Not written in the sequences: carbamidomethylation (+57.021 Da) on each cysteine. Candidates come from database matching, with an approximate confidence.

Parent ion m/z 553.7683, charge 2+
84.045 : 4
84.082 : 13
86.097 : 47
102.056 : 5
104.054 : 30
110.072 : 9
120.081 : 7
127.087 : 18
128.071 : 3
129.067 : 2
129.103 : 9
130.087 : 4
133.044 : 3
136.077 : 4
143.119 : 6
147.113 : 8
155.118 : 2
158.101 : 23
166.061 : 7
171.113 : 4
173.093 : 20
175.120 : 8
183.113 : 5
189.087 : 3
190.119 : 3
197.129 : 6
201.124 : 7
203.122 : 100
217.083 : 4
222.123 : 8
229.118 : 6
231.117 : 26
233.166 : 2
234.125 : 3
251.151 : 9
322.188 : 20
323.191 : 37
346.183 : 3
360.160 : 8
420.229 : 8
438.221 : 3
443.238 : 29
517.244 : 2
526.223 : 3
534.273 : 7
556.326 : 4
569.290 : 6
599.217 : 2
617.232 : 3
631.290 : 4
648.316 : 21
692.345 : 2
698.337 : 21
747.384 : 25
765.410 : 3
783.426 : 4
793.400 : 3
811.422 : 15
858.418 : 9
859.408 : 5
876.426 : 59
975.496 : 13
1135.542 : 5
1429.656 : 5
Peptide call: MVEVNNCLK (very high, 99%)
Modified residues: only the fixed ones
Calculated monoisotopic mass: 1105.5260 Da
Precursor error: -3.6 ppm
Share of listed intensity explained: 57%
Backbone bonds with an ion: 7 of 8
Order not shown by the fragments: C7-L8
Ions assigned: [(203.122, "a2"), (876.426, "y7"), (86.097, "imm. L/I"), (104.054, "imm. M"), (231.117, "b2"), (747.384, "y6"), (648.316, "y5"), (975.496, "y8"), (84.082, "imm. K-NH3"), (129.103, "y1-H2O"), (858.418, "y7-H2O"), (360.160, "b3"), (420.229, "y3"), (147.113, "y1"), (201.124, "internal-VE-CO"), (534.273, "y4"), (229.118, "internal-VE"), (859.408, "y7-NH3"), (102.056, "imm. E"), (130.087, "y1-NH3"), (84.045, "imm. E-H2O"), (631.290, "y5-NH3"), (133.044, "imm. C(cam)"), (517.244, "y4-NH3")]

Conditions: Organism: Enterobacter cloacae. Recorded for this sample: strain: ATCC 23355; material: cell lysate; extract: streptavidin enrichment of click-labelled proteins. Proteins were digested with trypsin. Data acquired on Q Exactive Plus. Charge deconvolution was applied to those fragments whose charge was readable.